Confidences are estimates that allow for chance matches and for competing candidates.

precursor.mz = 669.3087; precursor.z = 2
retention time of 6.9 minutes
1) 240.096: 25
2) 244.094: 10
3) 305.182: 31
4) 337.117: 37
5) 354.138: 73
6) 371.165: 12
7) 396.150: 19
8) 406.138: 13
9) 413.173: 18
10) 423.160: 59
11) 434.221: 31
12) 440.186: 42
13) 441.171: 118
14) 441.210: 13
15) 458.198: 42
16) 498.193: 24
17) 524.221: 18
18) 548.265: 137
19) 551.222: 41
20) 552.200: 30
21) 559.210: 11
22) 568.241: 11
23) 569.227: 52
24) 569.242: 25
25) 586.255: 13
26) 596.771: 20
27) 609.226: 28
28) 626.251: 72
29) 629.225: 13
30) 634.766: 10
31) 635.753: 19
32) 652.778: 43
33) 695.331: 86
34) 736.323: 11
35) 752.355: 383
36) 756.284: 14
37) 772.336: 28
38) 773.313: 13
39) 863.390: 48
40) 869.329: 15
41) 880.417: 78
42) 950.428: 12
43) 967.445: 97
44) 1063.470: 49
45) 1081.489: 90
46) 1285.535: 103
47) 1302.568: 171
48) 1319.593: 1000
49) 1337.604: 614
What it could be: {"QQNSQGFNESAK": 0.99}
Modified residues: none; Precursor error: +1.6 ppm; Bonds covered: 8 of 11; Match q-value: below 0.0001; Organism: Saccharomyces cerevisiae
Fragment matches: [(305.18, "y3+"), (434.22, "y4+"), (548.27, "y5+"), (695.33, "y6+"), (752.36, "y7+"), (880.42, "y8+"), (967.45, "y9+"), (1081.49, "y10+"), (371.17, "b3+"), (458.20, "b4+"), (586.26, "b5+"), (863.39, "y8-NH3+"), (950.43, "y9-NH3+"), (1063.47, "y10-H2O+"), (596.77, "y11-NH3++"), (240.10, "b2-NH3+"), (354.14, "b3-NH3+"), (440.19, "b4-H2O+"), (441.17, "b4-NH3+"), (568.24, "b5-H2O+"), (569.23, "b5-NH3+"), (626.25, "b6-NH3+"), (772.34, "b7-H2O+"), (773.31, "b7-NH3+"), (1337.60, "parent+")]

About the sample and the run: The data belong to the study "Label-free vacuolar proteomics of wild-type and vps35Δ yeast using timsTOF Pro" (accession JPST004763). Sample: Saccharomyces cerevisiae. The digestion used trypsin. Analysis was carried out on timsTOF Pro.